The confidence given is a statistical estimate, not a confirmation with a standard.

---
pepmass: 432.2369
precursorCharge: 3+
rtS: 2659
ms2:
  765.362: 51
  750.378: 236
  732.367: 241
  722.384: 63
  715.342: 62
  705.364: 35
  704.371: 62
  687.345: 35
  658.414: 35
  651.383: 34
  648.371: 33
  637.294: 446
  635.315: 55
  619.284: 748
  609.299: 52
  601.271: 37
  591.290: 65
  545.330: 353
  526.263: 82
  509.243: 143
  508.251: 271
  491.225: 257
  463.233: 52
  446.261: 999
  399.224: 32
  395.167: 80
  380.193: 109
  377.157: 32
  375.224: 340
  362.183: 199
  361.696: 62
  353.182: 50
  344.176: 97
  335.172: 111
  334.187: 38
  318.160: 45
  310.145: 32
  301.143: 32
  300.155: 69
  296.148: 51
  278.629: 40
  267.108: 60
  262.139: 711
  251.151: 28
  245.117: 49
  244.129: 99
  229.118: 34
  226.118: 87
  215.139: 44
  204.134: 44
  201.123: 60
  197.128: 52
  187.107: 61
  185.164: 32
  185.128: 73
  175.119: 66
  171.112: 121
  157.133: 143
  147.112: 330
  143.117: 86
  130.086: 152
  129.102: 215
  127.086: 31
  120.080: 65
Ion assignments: 147.112 = y1, 262.139 = y2, 375.224 = y3, 446.261 = y4, 545.330 = y5, 658.414 = y6, 380.193 = b3, 637.294 = b5, 750.378 = b6, 129.102 = y1-H2O, 130.086 = y1-NH3, 244.129 = y2-H2O, 362.183 = b3-H2O, 491.225 = b4-H2O, 619.284 = b5-H2O, 310.145 = b5-H2O 2+, 732.367 = b6-H2O, 215.139 = a2, 609.299 = a5, 722.384 = a6, 143.117 = int(VA-CO), 157.133 = int(AL-CO), 171.112 = int(VA), 185.128 = int(AL), 201.123 = int(LD-CO), 229.118 = int(LD), 251.151 = int(LH), 267.108 = int(HE), 300.155 = int(ALD), 377.157 = int(HEQ-H2O), 395.167 = int(HEQ), 399.224 = int(VALD), 508.251 = int(LHEQ)
Top candidate: ELHEQLVALDK, firm
PTMs: none | Calculated monoisotopic mass: 1293.6929 Da | Mass error: -3.1 ppm | Protein's organism: Homo sapiens | Order taken from the database: E1-H3, E4-Q5

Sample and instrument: Sample organism: Homo sapiens. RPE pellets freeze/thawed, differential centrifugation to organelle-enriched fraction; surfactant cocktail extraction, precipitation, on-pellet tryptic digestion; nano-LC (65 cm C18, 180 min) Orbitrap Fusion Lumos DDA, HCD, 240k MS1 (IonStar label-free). Sample conditions: material: retinal pigment epithelium, organelle-enriched fraction; clinical group: early AMD (Minnesota Grading System stage 2). The protease here was trypsin. Note that the instrument was Orbitrap Fusion Lumos.